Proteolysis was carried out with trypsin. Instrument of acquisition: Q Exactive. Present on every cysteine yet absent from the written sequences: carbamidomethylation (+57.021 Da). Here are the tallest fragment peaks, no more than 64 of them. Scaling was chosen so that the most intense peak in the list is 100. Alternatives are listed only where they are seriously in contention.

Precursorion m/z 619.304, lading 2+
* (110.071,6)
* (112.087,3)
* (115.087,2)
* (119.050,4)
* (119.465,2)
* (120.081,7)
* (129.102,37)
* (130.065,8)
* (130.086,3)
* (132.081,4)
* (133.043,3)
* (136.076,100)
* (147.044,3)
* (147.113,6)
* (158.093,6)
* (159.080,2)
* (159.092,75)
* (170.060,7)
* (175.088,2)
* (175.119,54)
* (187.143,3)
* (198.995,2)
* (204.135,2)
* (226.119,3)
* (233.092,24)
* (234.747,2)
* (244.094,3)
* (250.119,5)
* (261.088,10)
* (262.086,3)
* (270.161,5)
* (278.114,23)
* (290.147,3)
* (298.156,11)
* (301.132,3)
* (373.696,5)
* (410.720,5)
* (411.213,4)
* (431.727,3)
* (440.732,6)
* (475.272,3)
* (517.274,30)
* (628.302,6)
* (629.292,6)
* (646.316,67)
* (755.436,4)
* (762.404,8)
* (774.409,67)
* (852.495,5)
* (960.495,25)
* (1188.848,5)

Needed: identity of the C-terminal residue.
R, arginine.

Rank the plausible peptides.
YNWKENLDR (prob. 0.99)

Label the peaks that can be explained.
imm. R-NH3	112.09
imm. Y	136.08
y1-NH3+	158.09
imm. W	159.09
y1+	175.12
int. EN	244.09
a2+	250.12
b2-NH3+	261.09
b2+	278.11
y2+	290.15
int. NW	301.13
y4+	517.27
y5-H2O+	628.30
y5-NH3+	629.29
y5+	646.32
y6+	774.41
y7+	960.50

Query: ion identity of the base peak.
m/z 136.076, ion imm. Y, the immonium ion of tyrosine.

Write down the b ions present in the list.
b2.

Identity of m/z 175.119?
m/z 175.119 represents y1+, namely the last residue (R), charge 1+.